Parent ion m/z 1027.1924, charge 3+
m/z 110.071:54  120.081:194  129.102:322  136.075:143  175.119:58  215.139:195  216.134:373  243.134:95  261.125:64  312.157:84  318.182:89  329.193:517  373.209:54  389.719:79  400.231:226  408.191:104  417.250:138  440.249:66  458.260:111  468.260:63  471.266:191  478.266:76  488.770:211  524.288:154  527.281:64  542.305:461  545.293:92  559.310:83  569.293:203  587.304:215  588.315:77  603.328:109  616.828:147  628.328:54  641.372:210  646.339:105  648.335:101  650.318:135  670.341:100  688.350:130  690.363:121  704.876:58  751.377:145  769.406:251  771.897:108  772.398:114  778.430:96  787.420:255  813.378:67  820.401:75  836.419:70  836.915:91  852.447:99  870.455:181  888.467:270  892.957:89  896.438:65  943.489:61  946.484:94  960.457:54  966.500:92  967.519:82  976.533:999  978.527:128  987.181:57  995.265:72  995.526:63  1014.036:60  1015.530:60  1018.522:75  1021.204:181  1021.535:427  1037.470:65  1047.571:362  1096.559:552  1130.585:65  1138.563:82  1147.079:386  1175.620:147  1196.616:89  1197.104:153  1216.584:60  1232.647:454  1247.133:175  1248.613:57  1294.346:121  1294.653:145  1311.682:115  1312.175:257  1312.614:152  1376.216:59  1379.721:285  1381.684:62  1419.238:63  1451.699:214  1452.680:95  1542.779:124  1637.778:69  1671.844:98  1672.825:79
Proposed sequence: EISKETVTPYFIEYFGQAPTHVAAAPGR
Confidence in the match: confident
Mods: none | Monoisotopic mass: 3078.5451 Da | Precursor mass error: +3.3 ppm | Bonds covered: 23 of 27 | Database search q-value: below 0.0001 | Measured neutral mass: 3078.555 Da | Residues whose order the peaks leave open: E1-I2, S3-K4, P9-Y10, P26-G27
Annotated peaks:
976.53,y10
1096.56,y20^2
329.19,y3
542.31,y6
1232.65,y13
1147.08,y21^2
216.13,internal-SK
1047.57,y11
1379.72,y14
888.47,b8
787.42,b7
400.23,y4
587.30,b5
488.77,y10^2
641.37,y7
569.29,b5-H2O
215.14,a2
120.08,immonium F
471.27,y5
870.46,b8-H2O
1247.13,y23^2
524.29,y11^2
1175.62,y12
616.83,y13^2
136.08,immonium Y
650.32,internal-PYFIE
688.35,b6
1542.78,y15
690.36,y14^2
772.40,y15^2+i
458.26,b4
771.90,y15^2
408.19,internal-PYF
648.34,b11^2
670.34,b6-H2O
1671.84,y16
778.43,y8
243.13,b2
946.48,y26^3
966.50,y18^2
836.92,y16^2+i
1196.62,y22^2
892.96,y17^2
312.16,b3-H2O
559.31,a5
1138.56,y21-NH3^2
967.52,b9-H2O
389.72,y8^2
588.32,y12^2
836.42,y16^2
813.38,internal-PYFIEY
440.25,y9^2
1130.59,b10-H2O
261.13,internal-PY
704.88,b12^2
175.12,y1
110.07,immonium H

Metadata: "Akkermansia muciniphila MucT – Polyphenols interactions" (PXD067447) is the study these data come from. Source organism: Akkermansia muciniphila ATCC BAA-835. Sample conditions: strain: MucT (ATCC BAA-835); material: cells; medium: basal medium; treatment: vehicle control; time: 12 h. Digested with trypsin. Spectra from Orbitrap Exploris 480, fragmentation method HCD.